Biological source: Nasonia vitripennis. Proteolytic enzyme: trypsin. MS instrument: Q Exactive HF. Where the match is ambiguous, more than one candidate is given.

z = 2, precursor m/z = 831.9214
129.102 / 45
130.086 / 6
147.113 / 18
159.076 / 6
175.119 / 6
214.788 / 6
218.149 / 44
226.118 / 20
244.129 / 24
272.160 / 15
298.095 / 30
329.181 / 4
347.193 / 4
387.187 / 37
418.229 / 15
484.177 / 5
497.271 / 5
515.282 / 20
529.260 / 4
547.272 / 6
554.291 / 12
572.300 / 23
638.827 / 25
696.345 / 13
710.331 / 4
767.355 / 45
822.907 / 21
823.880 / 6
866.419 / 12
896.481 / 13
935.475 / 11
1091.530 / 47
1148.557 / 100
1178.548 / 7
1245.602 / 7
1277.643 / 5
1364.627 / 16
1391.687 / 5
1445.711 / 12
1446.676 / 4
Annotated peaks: {"y1-18": 129.102, "y1-17": 130.086, "y1": 147.113, "b2": 159.076, "y2": 218.149, "int PQ": 226.118, "int DK": 244.129, "b3": 272.160, "y3-18": 329.181, "y3": 347.193, "b4": 387.187, "y4": 418.229, "b5-18": 497.271, "b5": 515.282, "y5-18": 529.260, "y5": 547.272, "b6-18": 554.291, "b6": 572.300, "y12(2+)": 638.827, "y13(2+)": 696.345, "y6": 710.331, "y7": 767.355, "prec-18(2+)": 822.907, "y8": 866.419, "b9": 896.481, "y10": 1091.530, "y11": 1148.557, "b12": 1245.602, "y13": 1391.687}
Top candidate: TGLDKGPQVGYEAEAK
Reliability: 0.99
Runners-up: nothing close
PTMs: none
Theoretical neutral mass: 1661.8261 Da
Precursor mass error: +1.3 ppm
Protein match: Trifunctional enzyme subunit alpha, mitochondrial (A0A7M7GF85)
Position in protein: 312-327
Measured neutral mass: 1661.828 Da
Order not shown by the fragments: T1-G2, P7-Q8